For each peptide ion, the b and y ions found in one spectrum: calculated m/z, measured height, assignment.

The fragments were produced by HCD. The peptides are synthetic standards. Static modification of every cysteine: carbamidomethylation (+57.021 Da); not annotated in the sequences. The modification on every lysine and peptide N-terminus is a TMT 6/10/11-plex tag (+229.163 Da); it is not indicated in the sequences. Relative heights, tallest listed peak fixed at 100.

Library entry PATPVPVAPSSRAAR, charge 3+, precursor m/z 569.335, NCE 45
  (175.1190,31) y1
  (246.1561,2) y2
  (317.1932,7) y3
  (327.2230,2) b1
  (372.7092,9) y7++
  (398.2601,35) b2
  (408.2278,5) y8++
  (473.2943,1) y4
  (499.3078,100) b3
  (506.2883,18) y10++
  (555.8226,2) y11++
  (560.3263,2) y5
  (596.3605,3) b4
  (604.3489,3) y12++
  (647.3583,1) y6
  (695.4290,43) b5
  (744.4111,10) y7
  (792.4817,1) b6
  (815.4482,6) y8
  (891.5501,2) b7
  (914.5167,3) y9
  (962.5872,1) b8
  (1011.5694,14) y10
  (1207.6906,4) y12

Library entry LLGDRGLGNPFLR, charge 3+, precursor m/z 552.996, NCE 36
  (175.1190,69) y1
  (266.6657,11) y4++
  (288.2030,6) y2
  (343.2543,15) b1
  (392.7476,20) b5++
  (421.2583,3) b6++
  (435.2714,4) y3
  (456.3383,9) b2
  (477.8003,3) b7++
  (506.3111,11) b8++
  (513.3598,6) b3
  (515.3013,56) y9++
  (532.3242,31) y4
  (563.3325,100) b9++
  (601.3254,7) y11++
  (611.8589,18) b10++
  (628.3867,26) b4
  (646.3671,6) y5
  (657.8675,15) y12++
  (685.3931,38) b11++
  (703.3886,25) y6
  (741.9351,17) b12++
  (816.4727,5) y7
  (873.4941,20) y8
  (1011.6149,1) b8
  (1125.6577,2) b9

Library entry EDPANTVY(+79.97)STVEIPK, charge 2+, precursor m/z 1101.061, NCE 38
  (359.2128,12) b1
  (376.2757,17) y1
  (473.3285,100) y2
  (474.2397,81) b2
  (571.2925,2) b3
  (586.4125,10) y3
  (642.3297,6) b4
  (715.4551,6) y4
  (756.3726,9) b5
  (814.5236,2) y5
  (857.4202,7) b6
  (915.5712,1) y6
  (956.4886,7) b7
  (1002.6033,3) y7
  (1199.5183,1) b8
  (1245.6329,2) y8
  (1615.7090,2) b12

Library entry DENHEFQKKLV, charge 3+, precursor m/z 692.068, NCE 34
  (118.0863,5) y1
  (231.1703,17) y2
  (345.1971,100) b1
  (363.1744,35) b4++
  (427.6957,33) b5++
  (473.3467,9) y4++
  (474.2397,46) b2
  (537.3760,16) y5++
  (565.2592,5) b7++
  (588.2827,75) b3
  (588.4282,38) y3
  (610.9102,47) y6++
  (675.4315,32) y7++
  (725.3416,45) b4
  (743.8882,12) b8++
  (743.9609,14) y8++
  (800.9824,13) y9++
  (854.3842,46) b5
  (865.5037,19) y10++
  (945.6861,9) y4
  (1001.4526,16) b6
  (1073.7446,5) y5
  (1129.5111,14) b7
  (1220.8131,11) y6

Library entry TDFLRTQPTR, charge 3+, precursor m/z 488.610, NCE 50
  (175.1190,50) y1
  (187.1133,1) y3++
  (276.1666,5) y2
  (331.2179,11) b1
  (373.2194,20) y3
  (431.7528,7) b5++
  (446.2448,100) b2
  (482.2767,2) b6++
  (501.2780,5) y4
  (509.7932,3) y8++
  (546.3060,2) b7++
  (567.3067,1) y9++
  (593.3132,25) b3
  (602.3256,14) y5
  (706.3973,7) b4

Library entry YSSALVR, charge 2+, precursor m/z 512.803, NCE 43
  (175.1190,100) y1
  (274.1874,7) y2
  (387.2714,4) y3
  (393.2336,14) b1
  (458.3085,3) y4
  (480.2656,11) b2
  (545.3406,6) y5
  (567.2976,41) b3
  (632.3726,17) y6
  (638.3347,95) b4
  (751.4188,39) b5

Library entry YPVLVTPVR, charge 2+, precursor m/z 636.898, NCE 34
  (175.1190,22) y1
  (371.2401,5) y3
  (393.2336,83) b1
  (472.2878,4) y4
  (571.3562,3) y5
  (589.3547,9) b3
  (684.4403,8) y6
  (702.4388,15) b4
  (783.5087,2) y7
  (801.5072,16) b5
  (880.5615,100) y8
  (902.5549,19) b6
  (1098.6760,8) b8

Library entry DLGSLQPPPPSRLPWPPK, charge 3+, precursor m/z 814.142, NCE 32
  (345.1971,11) b1
  (376.2757,11) y1
  (570.3813,33) y3
  (602.3347,11) b4
  (702.4217,11) y10++
  (715.4188,22) b5
  (737.9144,11) b12++
  (750.9481,22) y11++
  (799.4744,100) y12++
  (843.4774,78) b6
  (853.5134,11) y5
  (936.0225,22) b15++

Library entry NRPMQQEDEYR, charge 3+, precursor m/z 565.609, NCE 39
  (175.1190,48) y1
  (250.6608,6) b2++
  (338.1823,78) y2
  (344.2131,5) b1
  (364.7074,3) b4++
  (428.7367,9) b5++
  (467.2249,33) y3
  (492.7660,9) b6++
  (500.3142,3) b2
  (557.2872,17) b7++
  (582.2518,12) y4
  (614.8007,100) b8++
  (676.3066,2) y10++
  (679.3220,50) b9++
  (711.2944,9) y5
  (728.4075,1) b4
  (760.8537,8) b10++
  (839.3530,7) y6
  (856.4661,2) b5
  (967.4116,4) y7
  (1098.4520,2) y8
  (1195.5048,9) y9
  (1228.5942,2) b8

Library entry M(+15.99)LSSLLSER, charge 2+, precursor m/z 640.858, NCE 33
  (175.1190,100) y1
  (304.1616,6) y2
  (391.1936,7) y3
  (490.2897,6) b2
  (504.2776,5) y4
  (577.3217,7) b3
  (617.3617,6) y5
  (664.3537,8) b4
  (704.3937,13) y6
  (777.4378,16) b5
  (791.4258,23) y7
  (890.5219,14) b6
  (904.5098,27) y8
  (977.5539,6) b7
  (1106.5964,6) b8